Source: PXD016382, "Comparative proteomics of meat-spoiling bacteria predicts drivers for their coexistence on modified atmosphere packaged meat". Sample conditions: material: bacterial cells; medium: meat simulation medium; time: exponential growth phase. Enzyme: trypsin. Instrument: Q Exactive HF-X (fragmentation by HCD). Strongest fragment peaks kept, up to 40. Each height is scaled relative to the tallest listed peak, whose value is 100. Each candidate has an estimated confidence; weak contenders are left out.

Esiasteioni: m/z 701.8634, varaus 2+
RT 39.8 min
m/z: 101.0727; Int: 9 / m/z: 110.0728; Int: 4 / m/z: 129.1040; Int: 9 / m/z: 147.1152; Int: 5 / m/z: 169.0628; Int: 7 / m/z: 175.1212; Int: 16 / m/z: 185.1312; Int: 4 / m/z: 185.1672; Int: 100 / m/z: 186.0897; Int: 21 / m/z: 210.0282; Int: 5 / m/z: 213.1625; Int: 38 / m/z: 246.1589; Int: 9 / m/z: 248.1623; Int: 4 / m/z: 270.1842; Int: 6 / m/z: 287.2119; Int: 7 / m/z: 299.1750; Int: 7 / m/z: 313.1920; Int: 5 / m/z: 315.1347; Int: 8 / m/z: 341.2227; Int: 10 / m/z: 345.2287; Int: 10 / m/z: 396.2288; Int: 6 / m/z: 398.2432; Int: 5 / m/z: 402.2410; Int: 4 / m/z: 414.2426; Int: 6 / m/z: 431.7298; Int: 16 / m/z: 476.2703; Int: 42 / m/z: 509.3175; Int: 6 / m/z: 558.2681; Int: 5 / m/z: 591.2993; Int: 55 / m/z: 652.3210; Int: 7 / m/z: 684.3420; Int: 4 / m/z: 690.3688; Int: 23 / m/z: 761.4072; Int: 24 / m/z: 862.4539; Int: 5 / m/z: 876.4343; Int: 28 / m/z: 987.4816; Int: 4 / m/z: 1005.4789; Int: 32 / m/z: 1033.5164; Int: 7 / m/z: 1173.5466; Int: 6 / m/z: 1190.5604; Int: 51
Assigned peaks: 101.0727 Q immonium | 175.1212 y1 | 185.1672 a2 | 186.0897 GQ internal | 213.1625 b2 | 246.1589 y2 | 270.1842 b3 | 299.1750 IGQ internal | 315.1347 GQE internal | 345.2287 y3 | 398.2432 b4 | 476.2703 y4 | 558.2681 y10-H2O++ | 591.2993 y5 | 652.3210 y12++ | 690.3688 y6 | 761.4072 y7 | 876.4343 y8 | 1005.4789 y9 | 1190.5604 y11
Proposed sequence: VIGQEDAVN(+0.98)MVAR, probability 99%
PTMs: deamidation on N9
Precursor mass error: +14.3 ppm